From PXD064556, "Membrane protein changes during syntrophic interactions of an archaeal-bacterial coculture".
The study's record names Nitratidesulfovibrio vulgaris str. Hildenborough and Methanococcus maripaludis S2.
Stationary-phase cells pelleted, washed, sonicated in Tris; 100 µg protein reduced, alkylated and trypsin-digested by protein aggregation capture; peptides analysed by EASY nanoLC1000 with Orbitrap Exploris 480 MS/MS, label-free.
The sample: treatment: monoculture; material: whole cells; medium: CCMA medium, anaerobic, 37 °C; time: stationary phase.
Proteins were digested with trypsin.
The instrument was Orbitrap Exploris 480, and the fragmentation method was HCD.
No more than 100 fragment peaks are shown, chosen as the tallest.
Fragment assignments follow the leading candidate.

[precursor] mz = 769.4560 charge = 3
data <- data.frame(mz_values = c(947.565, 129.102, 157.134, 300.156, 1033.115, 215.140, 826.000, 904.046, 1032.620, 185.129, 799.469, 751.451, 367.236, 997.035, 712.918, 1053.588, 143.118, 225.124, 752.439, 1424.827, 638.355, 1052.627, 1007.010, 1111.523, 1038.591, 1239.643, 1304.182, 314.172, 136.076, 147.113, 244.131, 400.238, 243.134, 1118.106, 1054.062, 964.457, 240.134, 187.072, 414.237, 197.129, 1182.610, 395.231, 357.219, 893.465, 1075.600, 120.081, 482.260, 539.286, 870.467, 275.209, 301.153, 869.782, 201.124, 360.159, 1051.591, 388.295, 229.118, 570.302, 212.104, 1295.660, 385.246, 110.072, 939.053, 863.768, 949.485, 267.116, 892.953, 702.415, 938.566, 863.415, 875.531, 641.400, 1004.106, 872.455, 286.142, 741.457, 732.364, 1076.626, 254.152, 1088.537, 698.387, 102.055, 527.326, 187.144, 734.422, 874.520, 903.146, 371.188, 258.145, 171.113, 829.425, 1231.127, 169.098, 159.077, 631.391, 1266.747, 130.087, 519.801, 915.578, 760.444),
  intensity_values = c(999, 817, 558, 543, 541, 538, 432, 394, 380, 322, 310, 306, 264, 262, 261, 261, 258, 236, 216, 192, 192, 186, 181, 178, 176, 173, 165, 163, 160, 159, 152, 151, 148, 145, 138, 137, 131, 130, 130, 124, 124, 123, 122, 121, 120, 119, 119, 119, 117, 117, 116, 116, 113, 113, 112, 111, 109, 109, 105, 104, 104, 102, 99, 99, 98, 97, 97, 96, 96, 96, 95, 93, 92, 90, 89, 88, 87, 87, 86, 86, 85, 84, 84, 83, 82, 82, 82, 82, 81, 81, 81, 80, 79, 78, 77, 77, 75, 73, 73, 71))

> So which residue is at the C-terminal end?
K = lysine.

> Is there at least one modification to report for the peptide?
No modifications to list.

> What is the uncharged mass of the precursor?
The value is 2305.346 Da, the product of (m/z − 1.00728) and 3.

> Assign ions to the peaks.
{"102.055": "a1", "110.072": "imm(H)", "129.102": "y1-18", "130.087": "y1-17", "147.113": "y1", "215.140": "a2", "225.124": "b2-18", "240.134": "internal-GIS-18", "243.134": "b2", "244.131": "internal-SGV", "258.145": "internal-GIS", "275.209": "y2", "300.156": "b3", "385.246": "internal-LIGT", "388.295": "y3", "395.231": "b4-18", "414.237": "internal-GKLD", "482.260": "b5-18", "539.286": "b6-18", "638.355": "b7-18", "712.918": "y13^2+", "760.444": "y14-18^2+", "826.000": "y15^2+", "875.531": "y16^2+", "904.046": "y17^2+", "938.566": "y18-18^2+", "939.053": "y18-17^2+", "947.565": "y18^2+", "1004.106": "y19^2+", "1032.620": "y20^2+", "1033.115": "y20^2+ iso1", "1052.627": "y9", "1266.747": "y11", "1424.827": "y13"}

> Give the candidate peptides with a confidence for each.
* ELGISGVLIGTTIHNGKLDLKK: 0.99

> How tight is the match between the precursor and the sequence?
Referenced to the computed m/z of 769.4529, the error is +4.0 ppm.

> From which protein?
Similar to phosphoribosylformimino-5-aminoimidazole carboxamide ribotide isomerase (MMP1690, Q6LWL9, Methanococcus maripaludis), residues 194 to 215.

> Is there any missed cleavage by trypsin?
Yes, 2: after K17 and K21.